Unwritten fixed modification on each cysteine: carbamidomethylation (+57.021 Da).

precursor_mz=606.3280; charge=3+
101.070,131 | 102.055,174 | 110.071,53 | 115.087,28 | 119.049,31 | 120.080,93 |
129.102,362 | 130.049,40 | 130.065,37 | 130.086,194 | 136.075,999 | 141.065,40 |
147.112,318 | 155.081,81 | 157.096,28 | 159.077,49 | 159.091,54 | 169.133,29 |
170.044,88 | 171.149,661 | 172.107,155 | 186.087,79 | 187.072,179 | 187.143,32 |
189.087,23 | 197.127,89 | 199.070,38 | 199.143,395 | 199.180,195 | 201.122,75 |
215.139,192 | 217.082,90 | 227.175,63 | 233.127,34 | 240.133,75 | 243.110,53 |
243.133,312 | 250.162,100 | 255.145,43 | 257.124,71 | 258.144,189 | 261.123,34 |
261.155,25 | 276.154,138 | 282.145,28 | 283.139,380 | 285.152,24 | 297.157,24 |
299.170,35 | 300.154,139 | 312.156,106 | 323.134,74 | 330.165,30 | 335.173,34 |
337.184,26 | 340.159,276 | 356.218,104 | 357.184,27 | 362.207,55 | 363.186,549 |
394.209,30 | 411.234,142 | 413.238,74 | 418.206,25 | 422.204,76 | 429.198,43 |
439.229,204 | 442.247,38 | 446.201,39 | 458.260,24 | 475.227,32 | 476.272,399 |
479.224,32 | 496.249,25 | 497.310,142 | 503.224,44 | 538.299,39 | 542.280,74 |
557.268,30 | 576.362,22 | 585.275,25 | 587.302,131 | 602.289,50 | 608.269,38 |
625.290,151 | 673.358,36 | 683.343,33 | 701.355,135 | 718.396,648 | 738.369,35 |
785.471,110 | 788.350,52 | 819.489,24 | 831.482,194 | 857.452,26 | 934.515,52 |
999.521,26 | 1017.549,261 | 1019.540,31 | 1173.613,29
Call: VVYPGQGVGEIIEISEK (99%)
Mods: none
Elemental formula: C82H133N19O27
Mass error: +0.2 ppm
Explained intensity: 77%
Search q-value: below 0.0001
Source protein: CarD-like/TRCF RNAP-interacting domain-containing protein (HMPREF9195_00426, A0AA87TFP3)
Precursor neutral mass: 1815.962 Da
Order not fixed by the main ion series: P4-G7, I12-E13
Identified fragments:
imm Q 101.070
imm E 102.055
y1-H2O 129.102
y1-NH3 130.086
imm Y 136.075
y1 147.112
internal-PG 155.081
internal-GV 157.096
internal-GE-CO 159.077
a2 171.149
internal-GQ 186.087
internal-GE 187.072
internal-SE-CO 189.087
internal-SE-H2O 199.070
b2 199.143
internal-II-CO 199.180
internal-IS 201.122
internal-EI-CO 215.139
internal-SE 217.082
internal-II 227.175
internal-YP-CO 233.127
internal-GQG 243.110
internal-EI 243.133
y2-H2O 258.144
internal-YP 261.123
y2 276.154
internal-GEI-H2O 282.145
internal-PGQ 283.139
internal-QGV 285.152
internal-GEI 300.154
internal-EIS-H2O 312.156
internal-EIS 330.165
internal-PGQG 340.159
internal-EII 356.218
b3 362.207
y3 363.186
internal-GEII 413.238
internal-PGQGV 439.229
internal-YPGQ 446.201
y4-H2O 458.260
y4 476.272
internal-PGQGVG 496.249
y5-H2O 587.302
b7-H2O 683.343
b7 701.355
y6 718.396
y7 831.482
b9 857.452
y9-H2O 999.521
y9 1017.549

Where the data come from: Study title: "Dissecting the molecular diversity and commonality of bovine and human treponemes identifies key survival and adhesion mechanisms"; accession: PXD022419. Cleaved with trypsin. Instrument used: Q Exactive.